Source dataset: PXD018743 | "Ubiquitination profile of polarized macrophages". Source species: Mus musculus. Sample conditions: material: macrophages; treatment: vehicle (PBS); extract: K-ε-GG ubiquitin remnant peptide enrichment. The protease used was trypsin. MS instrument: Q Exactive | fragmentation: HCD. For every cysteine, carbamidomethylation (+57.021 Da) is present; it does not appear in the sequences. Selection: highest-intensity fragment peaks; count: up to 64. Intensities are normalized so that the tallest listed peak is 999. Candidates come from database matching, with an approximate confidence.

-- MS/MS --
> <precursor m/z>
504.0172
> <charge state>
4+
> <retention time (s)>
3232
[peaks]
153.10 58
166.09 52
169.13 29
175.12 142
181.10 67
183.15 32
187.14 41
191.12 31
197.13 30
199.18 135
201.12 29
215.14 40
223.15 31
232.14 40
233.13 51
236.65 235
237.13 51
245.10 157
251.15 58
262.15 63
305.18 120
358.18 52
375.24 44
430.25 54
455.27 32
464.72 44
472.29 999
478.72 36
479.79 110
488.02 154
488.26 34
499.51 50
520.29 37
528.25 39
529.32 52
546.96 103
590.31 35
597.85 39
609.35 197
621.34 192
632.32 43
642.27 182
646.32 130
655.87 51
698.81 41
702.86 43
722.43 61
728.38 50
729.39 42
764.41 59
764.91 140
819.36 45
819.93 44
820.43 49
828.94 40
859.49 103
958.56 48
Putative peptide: PM[Oxidation]IQAFDHVVHLHPLSR [0.95]
Modified residues: oxidation on M2
Formula: C91H141N27O23S
Theoretical neutral mass: 2012.0414 Da
Precursor error: -0.9 ppm
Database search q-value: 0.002
Protein: Nucleolar protein 6 (Nol6, Q8R5K4)
Protein positions: 471-487
Organism: Mus musculus
Observed mass: 2012.040 Da
Identified fragments: y4 = 472.29 | y4++ = 236.65 | y5 = 609.35 | b2 = 245.10 | parent-CH4SO++++ = 488.02 | y1 = 175.12 | b11++ = 646.32 | y5++ = 305.18 | y8++ = 479.79 | y7 = 859.49 | b2-CH4SO = 181.10 | y2 = 262.15 | y6 = 722.43 | y13++ = 764.41 | internal HL = 251.15 | y7++ = 430.25 | b3 = 358.18 | y9++ = 529.32 | internal HV = 237.13 | parent-H2O++++ = 499.51 | y8 = 958.56 | b7 = 819.36 | y3 = 375.24 | b12++ = 702.86 | y10++ = 597.85 | b9++ = 528.25 | b8++ = 478.72 | y4-NH3 = 455.27 | internal HL-CO = 223.15 | internal LS = 201.12